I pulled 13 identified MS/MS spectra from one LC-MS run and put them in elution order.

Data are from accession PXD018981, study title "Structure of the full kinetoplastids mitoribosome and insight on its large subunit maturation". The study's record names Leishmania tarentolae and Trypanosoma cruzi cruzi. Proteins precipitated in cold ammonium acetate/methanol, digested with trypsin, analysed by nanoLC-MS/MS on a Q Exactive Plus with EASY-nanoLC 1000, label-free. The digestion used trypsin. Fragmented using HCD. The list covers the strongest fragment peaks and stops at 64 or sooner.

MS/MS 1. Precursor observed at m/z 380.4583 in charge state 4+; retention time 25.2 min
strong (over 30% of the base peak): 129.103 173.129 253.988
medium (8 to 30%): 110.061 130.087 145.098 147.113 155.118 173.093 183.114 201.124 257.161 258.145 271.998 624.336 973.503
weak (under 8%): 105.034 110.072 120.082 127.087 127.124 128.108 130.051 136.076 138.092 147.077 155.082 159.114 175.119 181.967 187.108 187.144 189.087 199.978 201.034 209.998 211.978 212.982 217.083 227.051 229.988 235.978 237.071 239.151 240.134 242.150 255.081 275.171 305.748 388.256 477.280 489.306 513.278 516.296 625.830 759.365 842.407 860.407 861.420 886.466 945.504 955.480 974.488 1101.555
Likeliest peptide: ATVSEKREETLQK (prob. 99%)
Formula: C63H111N19O24
Calculated mass: 1517.8049 Da
Marked peaks:
y1 147.11
y2 275.17
y2++ 138.09
y3 388.26
y4 489.31
y8++ 516.30
y10++ 624.34
b2 173.09
b7+++ 258.15
y1-H2O 129.10
y1-NH3 130.09
y2-H2O 257.16
y7-NH3 886.47
b2-H2O 155.08
a2 145.10

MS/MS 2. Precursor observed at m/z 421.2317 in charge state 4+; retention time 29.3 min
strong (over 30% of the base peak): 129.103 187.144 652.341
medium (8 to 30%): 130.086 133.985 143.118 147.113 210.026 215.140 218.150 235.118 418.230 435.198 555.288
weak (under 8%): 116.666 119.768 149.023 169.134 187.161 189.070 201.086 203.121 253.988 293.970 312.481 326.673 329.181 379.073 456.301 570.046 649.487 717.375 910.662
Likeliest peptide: TLKKGSQGMVPHAEAK (prob. 90%)
Formula: C72H124N22O22S
Calculated mass: 1680.8981 Da
Marked peaks:
y1 147.11
y2 218.15
y4 418.23
y5 555.29
y6 652.34
y6++ 326.67
b2 215.14
y1-H2O 129.10
y1-NH3 130.09
y3-H2O 329.18
a2 187.14
GM internal 189.07
AE internal 201.09
PH internal 235.12
PHAE internal 435.20

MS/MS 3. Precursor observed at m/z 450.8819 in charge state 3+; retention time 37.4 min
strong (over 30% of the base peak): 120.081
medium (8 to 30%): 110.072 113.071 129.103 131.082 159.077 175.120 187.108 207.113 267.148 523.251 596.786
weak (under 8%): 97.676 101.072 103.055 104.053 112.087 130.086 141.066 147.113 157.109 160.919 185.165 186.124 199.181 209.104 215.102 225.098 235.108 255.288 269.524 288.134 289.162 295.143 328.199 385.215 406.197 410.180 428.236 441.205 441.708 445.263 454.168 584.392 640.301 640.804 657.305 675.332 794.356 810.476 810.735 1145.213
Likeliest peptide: ASFFSHNDRNR (prob. 99%)
Formula: C57H83N21O18
Calculated mass: 1349.6225 Da
Marked peaks:
y1 175.12
y2 289.16
y3 445.26
y6++ 406.20
y8++ 523.25
y9++ 596.79
y10++ 640.30
b2 159.08
y1-H2O 157.11
y3-NH3 428.24
y5-NH3 657.31
y7-NH3++ 441.21
b2-H2O 141.07
b3-H2O 288.13
a2 131.08
SF-CO internal 207.11
SH internal 225.10
SF internal 235.11
FF-CO internal 267.15
FF internal 295.14
SHND internal 454.17
immonium H 110.07
immonium R-NH3 112.09
immonium F 120.08
y7-NH3++ 13C 441.71
y10++ 13C 640.80

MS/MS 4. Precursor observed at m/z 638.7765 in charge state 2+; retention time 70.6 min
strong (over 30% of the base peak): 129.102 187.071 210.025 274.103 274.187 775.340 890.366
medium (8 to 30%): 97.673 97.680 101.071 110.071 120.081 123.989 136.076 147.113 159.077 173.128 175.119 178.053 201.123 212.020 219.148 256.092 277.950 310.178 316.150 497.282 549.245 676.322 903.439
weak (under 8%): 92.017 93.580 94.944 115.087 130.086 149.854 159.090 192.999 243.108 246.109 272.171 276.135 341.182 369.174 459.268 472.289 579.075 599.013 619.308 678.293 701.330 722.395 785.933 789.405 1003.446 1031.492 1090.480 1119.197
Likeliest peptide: DASLDPEC[Carbamidomethyl]DVR (prob. 99%)
Formula: C50H81N15O22S
Calculated mass: 1275.5401 Da
Marked peaks:
y1 175.12
y2 274.19
y4 549.25
y5 678.29
y6 775.34
y7 890.37
y8 1003.45
y9 1090.48
b2 187.07
b3 274.10
b3-H2O 256.09
b4-H2O 369.17
a2 159.08
a3 246.11
SL-CO internal 173.13
SL internal 201.12
SLD internal 316.15

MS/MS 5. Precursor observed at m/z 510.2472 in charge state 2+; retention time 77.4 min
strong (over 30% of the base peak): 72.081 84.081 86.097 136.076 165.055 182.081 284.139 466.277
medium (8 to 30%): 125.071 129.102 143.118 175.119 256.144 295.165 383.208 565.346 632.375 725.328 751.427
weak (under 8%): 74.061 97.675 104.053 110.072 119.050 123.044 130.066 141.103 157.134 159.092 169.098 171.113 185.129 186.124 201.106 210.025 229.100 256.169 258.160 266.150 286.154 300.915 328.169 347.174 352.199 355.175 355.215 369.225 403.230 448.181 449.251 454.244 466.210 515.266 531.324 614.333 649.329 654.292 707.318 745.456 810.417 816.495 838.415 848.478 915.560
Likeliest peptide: KMSSYGALY (prob. 99%)
Formula: C46H70N10O14S
Calculated mass: 1018.4794 Da
Marked peaks:
y1 182.08
y2 295.17
b3 347.17
b6 654.29
b7 725.33
b8 838.42
b7-H2O 707.32
a8 810.42
immonium K-NH3 84.08
immonium L/I 86.10
immonium M 104.05
immonium Y 136.08
Apparently also in the isolation window: VAPWVPPPR (2+, m/z 509.80): b2 171.11, y1 175.12, y3 369.23, b4 454.24, y4 466.28, y5 565.35, y6 751.43, y7 848.48

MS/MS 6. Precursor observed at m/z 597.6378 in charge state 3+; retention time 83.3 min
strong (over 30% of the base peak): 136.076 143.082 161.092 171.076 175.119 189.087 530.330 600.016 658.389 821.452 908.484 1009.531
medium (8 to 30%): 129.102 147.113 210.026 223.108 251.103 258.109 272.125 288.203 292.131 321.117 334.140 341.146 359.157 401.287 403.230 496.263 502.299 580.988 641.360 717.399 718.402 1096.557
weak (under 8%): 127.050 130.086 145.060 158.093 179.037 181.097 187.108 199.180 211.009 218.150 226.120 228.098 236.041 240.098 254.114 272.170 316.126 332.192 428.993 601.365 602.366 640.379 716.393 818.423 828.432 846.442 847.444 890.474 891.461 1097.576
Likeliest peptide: KKFEYSYEDVVANAK (prob. 99%)
Formula: C82H123N19O26
Calculated mass: 1789.8887 Da
Marked peaks:
y1 147.11
y2 218.15
y3 332.19
y4 403.23
y5 502.30
y6 601.37
y7 716.39
b2++ 129.10
y1-NH3 130.09
immonium Y 136.08

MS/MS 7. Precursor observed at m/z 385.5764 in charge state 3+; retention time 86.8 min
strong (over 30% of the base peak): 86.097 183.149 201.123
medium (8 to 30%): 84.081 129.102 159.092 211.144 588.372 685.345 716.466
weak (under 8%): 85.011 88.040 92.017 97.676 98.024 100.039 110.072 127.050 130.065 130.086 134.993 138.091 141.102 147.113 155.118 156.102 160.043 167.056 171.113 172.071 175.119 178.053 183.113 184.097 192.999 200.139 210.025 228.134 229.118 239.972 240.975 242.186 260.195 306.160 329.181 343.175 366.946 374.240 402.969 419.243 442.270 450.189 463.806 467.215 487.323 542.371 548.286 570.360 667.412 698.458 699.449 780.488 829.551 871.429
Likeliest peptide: DLPIKTINIK (prob. 99%)
Formula: C53H95N13O15
Calculated mass: 1153.7071 Da
Marked peaks:
y1 147.11
y2 260.20
y3 374.24
y4 487.32
y5 588.37
y6 716.47
y7 829.55
y8++ 463.81
b2 229.12
y1-H2O 129.10
y1-NH3 130.09
y2-H2O 242.19
y5-H2O 570.36
y6-H2O 698.46
a1 88.04
a2 201.12
LP-CO internal 183.15
IN-CO internal 200.14
LP internal 211.14
IN internal 228.13
TIN internal 329.18
PIKTIN internal 667.41
immonium K-NH3 84.08
immonium L/I 86.10
Apparently also in the isolation window: IGNWHELMR (3+, m/z 385.86): b2 171.11, y1 175.12, y2 306.16, y3 419.24, y4 548.29, y5 685.35, y6 871.43

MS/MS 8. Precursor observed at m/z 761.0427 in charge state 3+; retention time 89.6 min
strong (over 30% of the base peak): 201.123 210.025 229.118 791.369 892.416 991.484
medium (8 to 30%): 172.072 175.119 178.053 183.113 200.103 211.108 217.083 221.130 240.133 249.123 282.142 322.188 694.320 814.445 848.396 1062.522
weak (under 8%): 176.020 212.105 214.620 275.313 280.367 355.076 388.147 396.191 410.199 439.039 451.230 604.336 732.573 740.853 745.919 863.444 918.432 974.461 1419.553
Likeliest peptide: EVAQKYISEGNAVTPNEEFR (prob. 90%)
Formula: C99H153N27O35
Calculated mass: 2280.1022 Da
Marked peaks:
y1 175.12
y2 322.19
y3 451.23
y5 694.32
y6 791.37
y6++ 396.19
y7 892.42
y8 991.48
y9 1062.52
b2 229.12
y8-NH3 974.46
b2-H2O 211.11
b3-H2O 282.14
b4-H2O 410.20
b7-H2O 814.45
a2 201.12
GN internal 172.07
AQ internal 200.10
PN internal 212.11
SE internal 217.08
SEGN internal 388.15

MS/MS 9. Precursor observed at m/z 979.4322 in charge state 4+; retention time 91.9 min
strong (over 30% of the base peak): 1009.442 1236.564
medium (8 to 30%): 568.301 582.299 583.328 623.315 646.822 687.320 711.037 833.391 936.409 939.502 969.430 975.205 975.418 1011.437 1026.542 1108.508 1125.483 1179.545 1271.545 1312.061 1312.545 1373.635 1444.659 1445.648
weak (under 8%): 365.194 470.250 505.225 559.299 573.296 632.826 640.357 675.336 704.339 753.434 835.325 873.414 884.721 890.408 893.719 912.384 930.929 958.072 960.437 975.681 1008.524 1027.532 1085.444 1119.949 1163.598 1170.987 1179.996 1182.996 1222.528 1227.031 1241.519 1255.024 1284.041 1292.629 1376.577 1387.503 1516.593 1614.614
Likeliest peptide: GRGQALGLGESHEGGGSDGGC[Carbamidomethyl]DDSTLAHGAVPC[Carbamidomethyl]EGLYDR (prob. 98%)
Formula: C157H244N52O62S2
Calculated mass: 3913.6980 Da
Marked peaks:
y5 623.32
y7 912.38
y8 1009.44
y8++ 505.23
y9 1108.51
y10 1179.55
y11 1236.56
y12 1373.64
y12++ 687.32
y13 1444.66
y16++ 873.41
y17++ 930.93
y21++ 1125.48
y22++ 1183.00
y24++ 1255.02
y26++ 1312.06
y27++ 1376.58
b5 470.25
b6 583.33
b7 640.36
b8 753.43
b10 939.50
b11 1026.54
b12 1163.60
b12++ 582.30
b13 1292.63
b13++ 646.82
b14++ 675.34
b18++ 833.39
b20++ 890.41
b23++ 1085.44
b27++ 1271.55
b28+++ 893.72
b30+++ 936.41
b31+++ 969.43
b11-H2O 1008.52
b12-H2O++ 573.30
b24-H2O++ 1119.95
b25-NH3++ 1170.99
b26-H2O++ 1227.03
HGAV internal 365.19

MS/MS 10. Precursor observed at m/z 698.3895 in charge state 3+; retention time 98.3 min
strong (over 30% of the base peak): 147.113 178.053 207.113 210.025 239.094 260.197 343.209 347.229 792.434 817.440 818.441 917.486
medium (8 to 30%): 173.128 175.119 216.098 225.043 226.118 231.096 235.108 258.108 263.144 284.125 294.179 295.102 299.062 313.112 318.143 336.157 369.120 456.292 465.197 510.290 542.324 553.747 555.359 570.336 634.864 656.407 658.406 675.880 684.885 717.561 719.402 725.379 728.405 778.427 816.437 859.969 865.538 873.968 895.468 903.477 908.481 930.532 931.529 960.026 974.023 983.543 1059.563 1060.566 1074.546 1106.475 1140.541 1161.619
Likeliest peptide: FRVRPLLAGEQTSQYSLK (prob. 99%)
Formula: C94H153N27O27
Calculated mass: 2092.1429 Da
Marked peaks:
y1 147.11
y2 260.20
y3 347.23
y4 510.29
y6 725.38
y10 1140.54
b5 656.41
b10++ 570.34
b12++ 684.89
b13++ 728.41
b14++ 792.43
b15++ 873.97
b16++ 917.49
b17++ 974.02
b4-NH3 542.32
b7-NH3 865.54
b12-H2O++ 675.88
b13-H2O++ 719.40
b16-H2O++ 908.48
AGE internal 258.11
Apparently also in the isolation window: YATELC[Carbamidomethyl]TVLPAR (2+, m/z 697.36): y1 175.12, b2 235.11, b3 336.16, y3 343.21, y4 456.29, b4 465.20, y5 555.36, y7 816.44

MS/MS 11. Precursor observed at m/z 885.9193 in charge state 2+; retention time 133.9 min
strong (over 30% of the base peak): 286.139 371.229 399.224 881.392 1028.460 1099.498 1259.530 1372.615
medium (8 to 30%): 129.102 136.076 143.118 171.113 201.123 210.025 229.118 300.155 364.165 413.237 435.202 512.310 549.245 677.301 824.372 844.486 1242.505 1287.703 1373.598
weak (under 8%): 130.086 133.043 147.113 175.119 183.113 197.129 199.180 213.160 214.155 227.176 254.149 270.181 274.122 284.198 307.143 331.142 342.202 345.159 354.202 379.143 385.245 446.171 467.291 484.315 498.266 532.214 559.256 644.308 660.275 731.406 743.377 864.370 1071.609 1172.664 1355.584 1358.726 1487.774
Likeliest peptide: VADILC[Carbamidomethyl]AFGFQNAGC[Carbamidomethyl]K (prob. 99%)
Formula: C77H119N21O23S2
Calculated mass: 1769.8229 Da
Marked peaks:
y1 147.11
y2 307.14
y3 364.17
y4 435.20
y5 549.25
y6 677.30
y7 824.37
y8 881.39
y9 1028.46
y10 1099.50
y11 1259.53
y12 1372.62
b2 171.11
b3 286.14
b4 399.22
b5 512.31
b7 743.38
y1-H2O 129.10
y1-NH3 130.09
y5-NH3 532.21
y6-NH3 660.28
y8-NH3 864.37
y11-NH3 1242.51
y12-NH3 1355.58
a2 143.12
a4 371.23
a5 484.32
IL-CO internal 199.18
DI-CO internal 201.12
IL internal 227.18
DI internal 229.12
LC[Carbamidomethyl] internal 274.12
ADI internal 300.16
DIL internal 342.20
LC[Carbamidomethyl]A internal 345.16
C[Carbamidomethyl]AF internal 379.14
immonium C(cam) 133.04
Apparently also in the isolation window: LGIEADTNLLQDTVLR (2+, m/z 885.98): y1 175.12, b3 284.20, b4 413.24, y6 731.41, y7 844.49, y9 1071.61, y10 1172.66, y12 1358.73, y13 1487.77

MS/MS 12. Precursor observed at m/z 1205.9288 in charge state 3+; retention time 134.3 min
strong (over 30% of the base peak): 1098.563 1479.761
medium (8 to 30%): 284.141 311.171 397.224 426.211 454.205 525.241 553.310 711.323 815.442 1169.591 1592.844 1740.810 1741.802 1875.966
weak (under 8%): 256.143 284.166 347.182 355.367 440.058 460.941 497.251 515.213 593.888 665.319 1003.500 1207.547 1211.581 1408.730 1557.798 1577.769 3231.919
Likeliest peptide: GTSAHAWKWWHTQYPWLPNVAPADYVPPSPR (prob. 90%)
Formula: C173H235N45O42
Calculated mass: 3614.7636 Da
Marked peaks:
y5 553.31
y7 815.44
y10 1098.56
y11 1169.59
y14 1479.76
y15 1592.84
y17 1875.97
b5 454.21
b6 525.24
b7 711.32
b10 1211.58
b14 1740.81
a5 426.21
a6 497.25
PW-CO internal 256.14
PW internal 284.14
PNV internal 311.17
PWL internal 397.22
b14 13C 1741.80

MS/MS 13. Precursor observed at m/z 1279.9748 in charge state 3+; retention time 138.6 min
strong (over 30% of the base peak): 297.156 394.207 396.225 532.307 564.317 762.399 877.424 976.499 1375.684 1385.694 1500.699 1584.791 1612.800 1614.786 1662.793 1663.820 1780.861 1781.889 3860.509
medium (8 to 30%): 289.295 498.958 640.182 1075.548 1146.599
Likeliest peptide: ADRGFFLNYMVANLPAPQAVSTVNDAVVDTEGLQSK (prob. 90%)
Formula: C169H265N45O55S
Calculated mass: 3836.9043 Da
Marked peaks:
y5 532.31
y7 762.40
y8 877.42
y9 976.50
y10 1075.55
y11 1146.60
y13 1375.68
y16 1662.79
b12 1385.69
b14 1612.80
b16 1780.86
a14 1584.79
APQ internal 297.16
PAPQ internal 394.21
ANLP internal 396.23
PAPQAV internal 564.32